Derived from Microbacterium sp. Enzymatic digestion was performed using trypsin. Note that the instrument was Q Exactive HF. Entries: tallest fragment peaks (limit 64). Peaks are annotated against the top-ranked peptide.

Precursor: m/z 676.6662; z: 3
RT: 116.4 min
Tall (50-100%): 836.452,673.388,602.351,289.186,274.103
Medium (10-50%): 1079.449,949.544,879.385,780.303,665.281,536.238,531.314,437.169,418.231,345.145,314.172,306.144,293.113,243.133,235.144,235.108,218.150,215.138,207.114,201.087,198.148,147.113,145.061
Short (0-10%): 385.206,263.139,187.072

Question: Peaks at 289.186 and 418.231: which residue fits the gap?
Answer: With a residue mass of 129.043, glutamate (E) matches the gap of 129.045.

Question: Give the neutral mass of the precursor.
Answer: 2026.977 Da, calculated as (m/z − 1.00728) × 3.

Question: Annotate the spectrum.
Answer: 147.113 (y1 +K), 218.150 (y2 +A), 289.186 (y3 +A), 418.231 (y4 +E), 531.314 (y5 +I), 602.351 (y6 +A), 673.388 (y7 +A), 836.452 (y8 +Y), 949.544 (y9 +L), 145.061 (b2 +SG), 274.103 (b3 +E), 437.169 (b4 +Y), 536.238 (b5 +V), 665.281 (b6 +E), 780.303 (b7 +D), 879.385 (b8 +V), 1079.449 (b10 +AE), 187.072 (internal GE), 201.087 (internal AE), 207.114 (internal YA-CO), 215.138 (internal EL-CO), 235.108 (internal YA), 235.144 (internal YV-CO), 243.133 (internal EL), 263.139 (internal YV), 293.113 (internal EY), 306.144 (internal YAA), 314.172 (internal AEL), 385.206 (internal AAIE)

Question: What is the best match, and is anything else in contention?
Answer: SGEYVEDVAELYAAIEAAK, probability 0.99

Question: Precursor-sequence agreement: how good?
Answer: The theoretical value, m/z 676.6651, yields a relative error of +1.6 ppm.

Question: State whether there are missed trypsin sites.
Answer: Missed cleavages: none.

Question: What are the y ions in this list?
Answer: y1, y2, y3, y4, y5, y6, y7, y8 and y9.